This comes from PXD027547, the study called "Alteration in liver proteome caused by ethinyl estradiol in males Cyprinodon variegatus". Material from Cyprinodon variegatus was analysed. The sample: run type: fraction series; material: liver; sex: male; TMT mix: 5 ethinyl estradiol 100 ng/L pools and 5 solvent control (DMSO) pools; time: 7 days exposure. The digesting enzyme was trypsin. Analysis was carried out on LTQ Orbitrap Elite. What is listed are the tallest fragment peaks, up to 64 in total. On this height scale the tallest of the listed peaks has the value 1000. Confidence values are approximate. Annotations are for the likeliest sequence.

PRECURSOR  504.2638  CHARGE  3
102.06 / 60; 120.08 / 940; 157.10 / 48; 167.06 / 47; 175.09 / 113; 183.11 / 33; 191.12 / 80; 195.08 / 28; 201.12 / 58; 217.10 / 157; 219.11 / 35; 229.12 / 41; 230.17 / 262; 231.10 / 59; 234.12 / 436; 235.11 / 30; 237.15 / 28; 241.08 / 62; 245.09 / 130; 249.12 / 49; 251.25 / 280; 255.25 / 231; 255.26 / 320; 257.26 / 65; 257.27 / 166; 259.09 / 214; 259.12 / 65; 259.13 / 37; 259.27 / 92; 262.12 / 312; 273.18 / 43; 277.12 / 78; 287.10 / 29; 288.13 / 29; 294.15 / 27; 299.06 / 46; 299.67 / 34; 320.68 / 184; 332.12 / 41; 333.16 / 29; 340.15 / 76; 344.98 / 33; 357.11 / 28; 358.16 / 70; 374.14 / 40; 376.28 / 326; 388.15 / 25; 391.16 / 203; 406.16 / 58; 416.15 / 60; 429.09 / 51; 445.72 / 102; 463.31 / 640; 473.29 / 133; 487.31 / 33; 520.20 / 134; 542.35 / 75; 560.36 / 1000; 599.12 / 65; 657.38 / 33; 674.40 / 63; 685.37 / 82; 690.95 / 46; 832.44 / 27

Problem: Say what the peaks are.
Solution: 376.28: y1+ +K(tmt), 463.31: y2+ +S, 560.36: y3+ +P, 674.40: y4+ +N, 262.12: b2+ +NF, 391.16: b3+ +E, 520.20: b4+ +E, 542.35: y3-H2O+, 657.38: y4-NH3+, 245.09: b2-NH3+, 374.14: b3-NH3+, 234.12: a2+, 191.12: int. AF-CO, 201.12: int. EV-CO, 219.11: int. AF, 229.12: int. EV, 231.10: int. EE-CO, 241.08: int. EE-H2O, 249.12: int. FE-CO, 259.09: int. EE, 277.12: int. FE, 333.16: int. AFN, 340.15: int. EEV-H2O, 358.16: int. EEV, 388.15: int. FEE-H2O, 406.16: int. FEE, 102.06: imm(E), 120.08: imm(F), 230.17: whole tag

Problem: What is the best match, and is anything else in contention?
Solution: NFEEVAFNPSK(tmt) [high, 99%]

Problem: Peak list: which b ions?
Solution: b2, b3 and b4.

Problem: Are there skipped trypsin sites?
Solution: No site was missed.